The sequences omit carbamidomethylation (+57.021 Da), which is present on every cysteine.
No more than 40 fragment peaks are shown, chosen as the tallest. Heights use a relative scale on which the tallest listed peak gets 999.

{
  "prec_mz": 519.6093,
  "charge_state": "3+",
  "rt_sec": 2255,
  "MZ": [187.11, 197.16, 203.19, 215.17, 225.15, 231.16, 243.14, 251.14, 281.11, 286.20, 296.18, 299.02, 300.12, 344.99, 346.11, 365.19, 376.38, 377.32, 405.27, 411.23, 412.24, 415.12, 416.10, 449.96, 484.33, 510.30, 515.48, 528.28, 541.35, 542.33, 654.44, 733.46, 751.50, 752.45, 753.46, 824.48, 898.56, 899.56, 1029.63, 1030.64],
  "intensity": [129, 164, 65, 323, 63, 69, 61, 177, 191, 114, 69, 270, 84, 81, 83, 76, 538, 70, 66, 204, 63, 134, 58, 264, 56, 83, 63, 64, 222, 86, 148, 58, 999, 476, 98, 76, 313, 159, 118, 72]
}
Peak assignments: 484.33 [y4+]; 541.35 [y5+ +G]; 654.44 [y6+ +I]; 751.50 [y7+ +P]; 376.38 [y7++]; 898.56 [y8+ +F]; 449.96 [y8++]; 1029.63 [y9+ +M]; 515.48 [y9++]; 243.14 [b2+ +EL]; 528.28 [b5+ +ADV]; 733.46 [y7-H2O+]; 225.15 [b2-H2O+]; 296.18 [b3-H2O+]; 411.23 [b4-H2O+]; 510.30 [b5-H2O+]; 215.17 [a2+]; 286.20 [a3+]; 412.24 [b4-H2O+ iso1]; 542.33 [y5+ iso1]; 752.45 [y7+ iso1]; 899.56 [y8+ iso1]; 1030.64 [y9+ iso1]
Peptide matches:
#1 ELADVMFPIGHLSK (0.99)
Modifications: none
Calculated monoisotopic mass: 1555.8069 Da
Precursor mass error: -0.5 ppm
Share of listed intensity explained: 71%
Backbone bonds with an ion: 7 of 13
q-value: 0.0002

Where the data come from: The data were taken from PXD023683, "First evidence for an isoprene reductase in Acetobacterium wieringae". Conditions of this sample: organism: enrichment culture (Acetobacterium wieringae and Comamonas sp.); material: cells; medium: H2/bicarbonate minimal medium; treatment: isoprene; time: 10 days. Digested with trypsin. Spectra were recorded on Orbitrap Fusion Lumos using HCD fragmentation. The fragment scans are low resolution (about ±0.5 m/z).